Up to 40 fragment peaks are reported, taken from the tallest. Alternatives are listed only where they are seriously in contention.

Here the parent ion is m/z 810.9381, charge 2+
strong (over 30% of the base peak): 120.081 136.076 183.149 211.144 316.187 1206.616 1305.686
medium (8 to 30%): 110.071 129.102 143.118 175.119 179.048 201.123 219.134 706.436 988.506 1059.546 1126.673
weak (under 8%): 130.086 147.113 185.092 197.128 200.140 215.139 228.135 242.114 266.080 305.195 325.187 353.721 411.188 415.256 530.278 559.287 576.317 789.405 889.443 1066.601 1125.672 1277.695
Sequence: KIGYNPDTVAFVPIS 99%
PTMs: none
Formula: C76H117N17O22
Theoretical neutral mass: 1619.8559 Da
Error: +3.5 ppm
Intensity explained: 71%
Bond coverage: 7 of 14
Measured neutral mass: 1619.862 Da
Specificity: one end was not made by the enzyme
Stretches of unproven order: K1-N5, P6-T8, I14-S15
Ions assigned: 219.134 y2; 316.187 y3; 415.256 y4; 576.317 b5; 889.443 b8; 988.506 b9; 1059.546 b10; 530.278 b10++; 1206.616 b11; 1305.686 b12; 201.123 y2-H2O; 559.287 b5-NH3; 1277.695 a12; 183.149 int(PI-CO); 197.128 int(VP); 211.144 int(PI); 120.081 immonium F; 136.076 immonium Y

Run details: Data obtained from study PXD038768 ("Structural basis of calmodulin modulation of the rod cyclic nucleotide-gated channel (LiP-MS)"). Organism: Bos taurus. Limited proteolysis coupled to mass spectrometry (LiP-MS) was used to map structural changes in the rod cyclic nucleotide-gated channel when it binds calmodulin, directly in native bovine rod outer segment membranes. Membrane suspensions were incubated with increasing amounts of calmodulin (0-3 ug) and briefly digested with proteinase K (LiP), or mock-treated with water as trypsin-only controls, in quadruplicates. Sample conditions: material: rod outer segment membranes. enzyme=trypsin. These are HCD spectra acquired on Orbitrap Exploris 480.